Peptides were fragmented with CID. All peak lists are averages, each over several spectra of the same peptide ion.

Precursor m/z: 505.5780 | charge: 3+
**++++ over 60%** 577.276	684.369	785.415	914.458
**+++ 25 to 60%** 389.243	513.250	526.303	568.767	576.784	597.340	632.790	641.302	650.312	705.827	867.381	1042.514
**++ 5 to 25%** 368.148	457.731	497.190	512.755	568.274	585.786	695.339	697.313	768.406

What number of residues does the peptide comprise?
A total of 13 residues.

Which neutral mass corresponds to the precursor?
The m/z less the proton mass (1.00728), all multiplied by 3, is 1513.712 Da.

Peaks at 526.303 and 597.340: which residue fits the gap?
It works out to 71.037, which fits alanine (A) (residue mass 71.037).

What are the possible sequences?
SQEQQETSAHTLR
Confidence: 0.99

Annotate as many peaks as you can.
389.243 [y3]; 457.731 [y8++]; 512.755 [y9-H2O++]; 513.250 [y9-NH3++]; 526.303 [y4]; 576.784 [y10-H2O++]; 577.276 [y10-NH3++]; 585.786 [y10++]; 597.340 [y5]; 641.302 [y11-H2O++]; 650.312 [y11++]; 684.369 [y6]; 705.827 [y12-NH3++]; 785.415 [y7]; 914.458 [y8]; 1042.514 [y9]